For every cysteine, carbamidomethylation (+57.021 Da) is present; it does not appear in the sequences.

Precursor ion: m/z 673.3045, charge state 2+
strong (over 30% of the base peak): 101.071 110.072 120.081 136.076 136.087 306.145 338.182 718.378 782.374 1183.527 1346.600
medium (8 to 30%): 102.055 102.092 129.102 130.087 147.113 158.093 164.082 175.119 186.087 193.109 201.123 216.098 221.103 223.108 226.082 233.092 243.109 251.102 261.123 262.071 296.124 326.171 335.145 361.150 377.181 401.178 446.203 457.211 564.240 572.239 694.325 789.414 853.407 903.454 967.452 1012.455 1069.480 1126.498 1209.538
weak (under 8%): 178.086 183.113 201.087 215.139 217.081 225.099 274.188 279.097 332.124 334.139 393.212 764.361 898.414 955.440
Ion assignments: {"147.113": "y1 +K", "457.211": "y3 +M[Oxidation]Y", "572.239": "y4 +D", "782.374": "y6 +PL", "853.407": "y7 +A", "967.452": "y8 +N", "251.102": "b2 +YS", "564.240": "b5 +QNA", "129.102": "y1-H2O", "130.087": "y1-NH3", "393.212": "y3-CH4SO", "718.378": "y6-CH4SO", "764.361": "y6-H2O", "789.414": "y7-CH4SO", "903.454": "y8-CH4SO", "233.092": "b2-H2O", "361.150": "b3-H2O", "223.108": "a2", "326.171": "internal PLD", "401.178": "internal SQNA", "101.071": "imm(Q)", "136.076": "imm(Y)"}
Ranked matches:
- YSQNAPLDM[Oxidation]YK (prob. 90%)
PTMs: oxidation on M9
Chemical formula: C59H88N14O20S
Precursor mass error: -5.6 ppm
Bond coverage: 7 of 10
Precursor neutral mass: 1344.594 Da
Residues the ladder does not order: Y1-S2, P6-L7, M9-Y10

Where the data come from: Cleaved with trypsin. The measurements were made on Q Exactive. Charge deconvolution was applied to those fragments whose charge was readable.